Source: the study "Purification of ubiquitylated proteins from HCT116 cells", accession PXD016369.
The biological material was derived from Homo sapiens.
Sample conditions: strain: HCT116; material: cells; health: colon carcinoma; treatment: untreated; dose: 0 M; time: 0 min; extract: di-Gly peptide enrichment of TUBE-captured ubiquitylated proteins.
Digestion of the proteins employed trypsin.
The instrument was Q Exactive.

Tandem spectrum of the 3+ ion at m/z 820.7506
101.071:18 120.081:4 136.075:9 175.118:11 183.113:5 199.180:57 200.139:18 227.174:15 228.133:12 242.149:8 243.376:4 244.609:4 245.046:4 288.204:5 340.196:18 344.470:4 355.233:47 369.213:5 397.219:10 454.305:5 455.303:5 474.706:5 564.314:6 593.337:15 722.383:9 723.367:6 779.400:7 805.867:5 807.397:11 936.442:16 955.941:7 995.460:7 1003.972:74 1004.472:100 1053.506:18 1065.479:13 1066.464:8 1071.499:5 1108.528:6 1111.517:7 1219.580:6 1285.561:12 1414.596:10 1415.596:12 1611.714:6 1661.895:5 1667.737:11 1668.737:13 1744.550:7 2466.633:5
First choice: LIQVPK(+114.04)GPVEGYEENEEFLR, probability 99%
Mods: a diglycine remnant of ubiquitin on K6; Formula: C110H170N28O36; Error: -1.3 ppm; Bonds covered: 13 of 19; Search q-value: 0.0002; Source protein: Multifunctional methyltransferase subunit TRM112-like protein (TRMT112, Q9UI30); Protein's organism: Homo sapiens; Precursor neutral mass: 2459.230 Da
Identified fragments:
* 1004.47 = b17-H2O^2
* 1003.97 = y16^2
* 199.18 = a2
* 355.23 = b3
* 340.20 = int PK(+114.04)
* 101.07 = imm Q
* 1053.51 = y17^2
* 200.14 = int QV-CO
* 936.44 = y7
* 593.34 = int PK(+114.04)GPV
* 227.17 = b2
* 1065.48 = y8
* 1668.74 = y14 M+1
* 228.13 = int QV
* 1285.56 = y10
* 1415.60 = y11 M+1
* 1667.74 = y14
* 807.40 = y6
* 175.12 = y1
* 1414.60 = y11
* 397.22 = int PK(+114.04)G
* 722.38 = int PK(+114.04)GPVE
* 136.08 = imm Y
* 242.15 = int IQ
* 995.46 = y16-NH3^2
* 564.31 = y4
* 1108.53 = y18-H2O^2
* 805.87 = y13^2
* 288.20 = y2
* 454.31 = b4
* 120.08 = imm F